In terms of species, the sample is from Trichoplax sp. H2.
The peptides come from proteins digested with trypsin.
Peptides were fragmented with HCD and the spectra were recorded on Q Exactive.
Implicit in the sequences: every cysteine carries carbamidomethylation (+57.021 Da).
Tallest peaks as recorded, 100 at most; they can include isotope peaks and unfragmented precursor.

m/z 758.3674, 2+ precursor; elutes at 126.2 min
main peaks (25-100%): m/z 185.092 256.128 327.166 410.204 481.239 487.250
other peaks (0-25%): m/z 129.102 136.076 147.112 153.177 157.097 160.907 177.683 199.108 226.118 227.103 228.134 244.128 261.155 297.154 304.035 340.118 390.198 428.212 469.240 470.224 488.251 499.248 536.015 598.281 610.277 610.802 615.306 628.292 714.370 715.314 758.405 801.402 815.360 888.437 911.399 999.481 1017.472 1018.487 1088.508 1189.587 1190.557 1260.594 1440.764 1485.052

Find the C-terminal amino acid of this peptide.
Lysine (K).

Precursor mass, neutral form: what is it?
The m/z less the proton mass (1.00728), all multiplied by 2, is 1514.720 Da.

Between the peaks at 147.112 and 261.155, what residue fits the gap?
For a gap of 114.043, the match is asparagine (N), with residue mass 114.043.

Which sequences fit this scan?
(ac)-AAAATAESSVQPENK (99%)

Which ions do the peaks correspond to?
487.250 → y4
256.128 → b3
185.092 → b2
327.166 → b4
481.239 → b6-H2O
410.204 → b5-H2O
261.155 → y2
428.212 → b5
129.102 → y1-H2O
1189.587 → y11
628.292 → b7
499.248 → b6
888.437 → y8
1017.472 → y9
226.118 → QP internal
1088.508 → y10
488.251 → y4 iso1
598.281 → y5-NH3
228.134 → a3
469.240 → y4-H2O
801.402 → y7
470.224 → y4-NH3
1260.594 → y12
147.112 → y1
227.103 → PE internal
615.306 → y5
157.097 → a2
714.370 → y6
390.198 → y3
715.314 → b8
244.128 → y2-NH3
610.277 → b7-H2O
999.481 → y9-H2O
199.108 → PE-CO internal

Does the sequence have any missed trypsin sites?
Zero.

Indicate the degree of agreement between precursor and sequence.
The calculated m/z is 758.3679, so the error is -0.7 ppm.

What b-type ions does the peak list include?
b2, b3, b4, b5, b6, b7 and b8.